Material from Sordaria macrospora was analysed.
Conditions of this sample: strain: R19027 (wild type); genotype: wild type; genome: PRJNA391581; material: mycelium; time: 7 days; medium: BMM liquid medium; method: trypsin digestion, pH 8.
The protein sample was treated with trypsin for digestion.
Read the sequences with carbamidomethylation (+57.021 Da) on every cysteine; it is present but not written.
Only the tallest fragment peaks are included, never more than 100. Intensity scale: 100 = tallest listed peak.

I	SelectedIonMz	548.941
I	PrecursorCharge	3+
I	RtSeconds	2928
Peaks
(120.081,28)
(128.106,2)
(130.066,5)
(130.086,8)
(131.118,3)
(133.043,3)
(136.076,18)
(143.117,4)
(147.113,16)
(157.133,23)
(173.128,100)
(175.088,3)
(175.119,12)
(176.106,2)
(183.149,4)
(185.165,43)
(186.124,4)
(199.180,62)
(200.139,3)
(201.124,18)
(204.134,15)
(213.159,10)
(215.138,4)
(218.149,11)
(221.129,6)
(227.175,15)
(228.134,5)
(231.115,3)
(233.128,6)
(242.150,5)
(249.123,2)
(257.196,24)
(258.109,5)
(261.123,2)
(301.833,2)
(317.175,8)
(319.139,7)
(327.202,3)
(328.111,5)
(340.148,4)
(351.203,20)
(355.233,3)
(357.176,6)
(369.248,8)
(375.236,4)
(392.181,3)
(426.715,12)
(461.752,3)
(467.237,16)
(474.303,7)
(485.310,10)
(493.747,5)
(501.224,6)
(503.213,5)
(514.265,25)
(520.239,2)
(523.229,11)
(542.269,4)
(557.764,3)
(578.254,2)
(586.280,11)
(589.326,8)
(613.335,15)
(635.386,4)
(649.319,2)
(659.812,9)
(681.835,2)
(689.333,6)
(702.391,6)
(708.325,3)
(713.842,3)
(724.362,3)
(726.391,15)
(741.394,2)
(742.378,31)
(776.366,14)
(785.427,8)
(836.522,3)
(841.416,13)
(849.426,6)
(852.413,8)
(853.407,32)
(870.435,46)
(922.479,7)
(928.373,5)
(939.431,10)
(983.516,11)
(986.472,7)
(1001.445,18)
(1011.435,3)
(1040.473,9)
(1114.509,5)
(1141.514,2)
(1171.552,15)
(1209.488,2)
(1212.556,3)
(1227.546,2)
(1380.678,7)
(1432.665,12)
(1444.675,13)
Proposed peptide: VINFGLCDHDVTVR [good, 90%]
Formula: C71H113N21O22S
Calculated mass: 1643.8090 Da
Backbone bonds with an ion: 11 of 13
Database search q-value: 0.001
Protein: Serine/threonine-protein phosphatase 4 regulatory subunit 3-like central domain-containing protein (SMACR_00966, A0A8S8ZWP2)
Position in protein: 393-406
Organism: Sordaria macrospora
Measured neutral mass: 1643.801 Da
Annotated peaks:
ion	m/z
y1	175.119
y3	375.236
y4	474.303
y5	589.326
y6	726.391
y7	841.416
y8	1001.445
y8^2+	501.224
y9^2+	557.764
y10	1171.552
y10^2+	586.280
y11^2+	659.812
y12	1432.665
b2	213.159
b3	327.202
y12-17^2+	708.325
b5-17	514.265
b9-17^2+	520.239
a2	185.165
internal NFG	319.139
imm(F)	120.081
imm(C(cam))	133.043
Probable second peptide in the scan: ALFTATTYSFETHR (3+), giving y4 542.269, y5 689.333, y6 776.366, y7 939.431, y8 1040.473, y10 1212.556